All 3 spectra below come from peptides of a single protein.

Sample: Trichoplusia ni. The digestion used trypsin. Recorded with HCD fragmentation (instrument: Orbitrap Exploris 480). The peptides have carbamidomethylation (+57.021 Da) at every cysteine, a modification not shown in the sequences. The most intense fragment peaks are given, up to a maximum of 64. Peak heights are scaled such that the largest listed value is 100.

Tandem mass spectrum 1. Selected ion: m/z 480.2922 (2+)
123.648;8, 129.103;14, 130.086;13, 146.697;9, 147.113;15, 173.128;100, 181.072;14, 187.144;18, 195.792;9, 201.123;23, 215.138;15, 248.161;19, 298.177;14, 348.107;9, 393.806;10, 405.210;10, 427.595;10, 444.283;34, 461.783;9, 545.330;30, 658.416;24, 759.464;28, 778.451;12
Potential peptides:
* SLTITPVTK (99%)
Marked peaks:
129.103 → y1-18
130.086 → y1-17
147.113 → y1
173.128 → a2
187.144 → int. LT-28
201.123 → b2
215.138 → int. LT
248.161 → y2
298.177 → int. TPV
444.283 → y4
545.330 → y5
658.416 → y6
759.464 → y7

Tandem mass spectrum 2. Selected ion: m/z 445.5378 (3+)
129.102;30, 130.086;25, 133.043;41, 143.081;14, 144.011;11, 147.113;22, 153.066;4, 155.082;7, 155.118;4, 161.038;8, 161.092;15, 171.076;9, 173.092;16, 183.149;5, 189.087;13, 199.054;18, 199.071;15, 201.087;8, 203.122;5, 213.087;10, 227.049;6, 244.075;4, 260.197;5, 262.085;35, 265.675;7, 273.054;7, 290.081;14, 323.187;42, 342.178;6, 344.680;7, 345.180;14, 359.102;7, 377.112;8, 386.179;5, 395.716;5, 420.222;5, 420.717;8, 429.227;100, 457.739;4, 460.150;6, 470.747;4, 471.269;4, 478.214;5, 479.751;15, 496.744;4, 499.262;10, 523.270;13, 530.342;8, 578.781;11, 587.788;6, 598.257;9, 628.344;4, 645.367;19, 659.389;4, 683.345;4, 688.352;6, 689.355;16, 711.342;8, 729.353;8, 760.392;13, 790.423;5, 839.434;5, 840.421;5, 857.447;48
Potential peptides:
* CESTPDDRNLK (99%)
Marked peaks:
129.102 → y1-18
130.086 → y1-17
133.043 → a1
147.113 → y1
161.092 → int. ST-28
171.076 → int. ST-18
189.087 → int. ST
213.087 → int. PD
260.197 → y2
262.085 → a2
265.675 → y4^2
290.081 → b2
323.187 → y5^2
359.102 → b3-18
377.112 → b3
386.179 → int. DRN
420.222 → y7-18^2
420.717 → y7-17^2
429.227 → y7^2
460.150 → b4-18
470.747 → y8-18^2
479.751 → y8^2
499.262 → int. DRNL
523.270 → y9^2
530.342 → y4
578.781 → y10-18^2
587.788 → y10^2
598.257 → int. PDDRN
628.344 → y5-17
645.367 → y5
711.342 → int. PDDRNL
760.392 → y6
839.434 → y7-18
840.421 → y7-17
857.447 → y7

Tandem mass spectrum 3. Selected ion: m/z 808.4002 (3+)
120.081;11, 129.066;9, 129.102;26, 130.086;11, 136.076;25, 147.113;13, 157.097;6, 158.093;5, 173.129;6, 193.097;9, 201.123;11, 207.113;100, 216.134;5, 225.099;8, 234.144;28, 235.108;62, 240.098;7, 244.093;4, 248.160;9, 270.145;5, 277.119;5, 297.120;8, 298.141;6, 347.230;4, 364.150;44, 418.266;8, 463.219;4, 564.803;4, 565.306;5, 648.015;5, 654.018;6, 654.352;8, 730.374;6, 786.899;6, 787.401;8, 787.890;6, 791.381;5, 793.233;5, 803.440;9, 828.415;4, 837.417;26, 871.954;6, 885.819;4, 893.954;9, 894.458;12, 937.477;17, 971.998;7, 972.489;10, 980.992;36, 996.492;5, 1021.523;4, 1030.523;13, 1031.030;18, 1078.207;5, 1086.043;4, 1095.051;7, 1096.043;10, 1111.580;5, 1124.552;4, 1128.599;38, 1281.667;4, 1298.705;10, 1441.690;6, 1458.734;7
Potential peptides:
* SFEVSSITNCGLPLDRNDAISK (99%)
Marked peaks:
120.081 → Imm-F
129.102 → y1-18
130.086 → y1-17
147.113 → y1
201.123 → y4-17^2
207.113 → a2
216.134 → y2-18
234.144 → y2
235.108 → b2
277.119 → int. FE
347.230 → y3
364.150 → b3
418.266 → y4
463.219 → b4
564.803 → y10^2
565.306 → y10^2 13C
786.899 → y14^2
787.401 → y14^2 13C
803.440 → y7
828.415 → y15-18^2
837.417 → y15^2
893.954 → y16^2
894.458 → y16^2 13C
937.477 → y17^2
980.992 → y18^2
1021.523 → y19-18^2
1030.523 → y19^2
1031.030 → y19^2 13C
1086.043 → y20-18^2
1095.051 → y20^2
1111.580 → y10-17
1128.599 → y10
1298.705 → y12
1458.734 → y13

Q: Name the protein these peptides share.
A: Uncharacterized protein LOC113496067 (LOC113496067, A0A7E5VRR3).